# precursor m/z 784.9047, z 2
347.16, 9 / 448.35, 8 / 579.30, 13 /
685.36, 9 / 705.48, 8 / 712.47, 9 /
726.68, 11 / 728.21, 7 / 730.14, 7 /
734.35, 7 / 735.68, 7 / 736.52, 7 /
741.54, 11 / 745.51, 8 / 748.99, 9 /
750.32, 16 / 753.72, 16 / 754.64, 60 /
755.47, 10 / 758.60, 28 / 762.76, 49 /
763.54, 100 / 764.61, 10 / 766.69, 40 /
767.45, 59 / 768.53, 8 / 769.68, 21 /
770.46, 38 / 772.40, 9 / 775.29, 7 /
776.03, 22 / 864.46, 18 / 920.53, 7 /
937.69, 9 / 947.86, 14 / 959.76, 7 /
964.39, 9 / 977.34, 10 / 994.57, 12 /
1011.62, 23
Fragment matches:
| m/z | ion |
|---|---|
| 347.16 | y(3) |
| 448.35 | y(4) |
| 579.30 | y(5) |
| 705.48 | b(6) |
| 735.68 | y(12)(2+) |
| 750.32 | y(6) |
| 776.03 | p-H2O(2+) |
| 864.46 | y(7) |
| 994.57 | y(8)-NH3 |
| 1011.62 | y(8) |
Best hit: VTEDLFNK(+43.01)MTSLK
Match confidence: 0.90
PTMs: carbamylation on K8 | Monoisotopic mass: 1567.7916 Da | Error: +2.1 ppm | Intensity explained: 19% | Organism: Bacillus subtilis | Stretches of unproven order: T2-L5, S11-K13

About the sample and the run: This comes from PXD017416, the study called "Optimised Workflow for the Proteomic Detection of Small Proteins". This sample is of Bacillus subtilis subsp. subtilis str. 168 origin. The peptides result from digestion with trypsin. Spectra were acquired by CID fragmentation. The fragment scans are low resolution (about ±0.5 m/z).